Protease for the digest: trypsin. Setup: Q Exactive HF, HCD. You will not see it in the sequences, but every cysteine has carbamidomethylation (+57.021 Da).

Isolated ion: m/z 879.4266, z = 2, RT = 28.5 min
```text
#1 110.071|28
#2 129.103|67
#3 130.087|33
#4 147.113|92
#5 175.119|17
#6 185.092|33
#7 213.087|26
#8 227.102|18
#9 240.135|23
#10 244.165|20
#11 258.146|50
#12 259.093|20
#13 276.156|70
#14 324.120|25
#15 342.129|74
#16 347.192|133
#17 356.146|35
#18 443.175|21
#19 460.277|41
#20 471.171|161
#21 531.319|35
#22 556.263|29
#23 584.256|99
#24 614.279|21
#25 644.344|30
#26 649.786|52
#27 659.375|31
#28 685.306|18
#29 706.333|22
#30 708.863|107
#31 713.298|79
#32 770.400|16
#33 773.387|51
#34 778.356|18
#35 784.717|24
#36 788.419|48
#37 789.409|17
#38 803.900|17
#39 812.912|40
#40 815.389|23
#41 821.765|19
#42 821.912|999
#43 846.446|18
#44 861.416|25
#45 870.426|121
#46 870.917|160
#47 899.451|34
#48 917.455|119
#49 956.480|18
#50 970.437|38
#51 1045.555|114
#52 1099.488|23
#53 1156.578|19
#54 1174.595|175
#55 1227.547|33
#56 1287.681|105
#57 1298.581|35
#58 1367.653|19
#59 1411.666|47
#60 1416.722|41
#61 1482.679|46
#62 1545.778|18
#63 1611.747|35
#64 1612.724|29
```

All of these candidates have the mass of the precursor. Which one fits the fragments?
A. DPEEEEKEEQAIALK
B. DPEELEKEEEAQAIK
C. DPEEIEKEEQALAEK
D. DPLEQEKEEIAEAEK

C. Matched ions (b and y): 12 for A, 21 for B, 32 for C and 12 for D.

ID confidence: 99%
Annotation: 129.10 -> y1-H2O+, 130.09 -> y1-NH3+, 147.11 -> y1+, 185.09 -> a2+, 213.09 -> b2+, 227.10 -> internal PE, 258.15 -> y2-H2O+, 259.09 -> internal EE, 276.16 -> y2+, 324.12 -> b3-H2O+, 342.13 -> b3+, 347.19 -> y3+, 356.15 -> internal PEE, 443.18 -> a4+, 460.28 -> y4+, 471.17 -> b4+, 531.32 -> y5+, 556.26 -> a5+, 584.26 -> b5+, 614.28 -> b10++, 644.34 -> y11++, 649.79 -> b11++, 659.38 -> y6+, 685.31 -> a6+, 706.33 -> b12++, 708.86 -> y12++, 713.30 -> b6+, 770.40 -> y7-H2O+, 773.39 -> y13++, 788.42 -> y7+, 812.91 -> y14-H2O++, 821.91 -> y14++, 870.43 -> parent-H2O++, 870.92 -> parent-NH3++, 899.45 -> y8-H2O+, 917.46 -> y8+, 970.44 -> b8+, 1045.56 -> y9+, 1099.49 -> b9+, 1156.58 -> y10-H2O+, 1174.60 -> y10+, 1227.55 -> b10+, 1287.68 -> y11+, 1298.58 -> b11+, 1411.67 -> b12+, 1416.72 -> y12+, 1482.68 -> b13+, 1545.78 -> y13+, 1611.75 -> b14+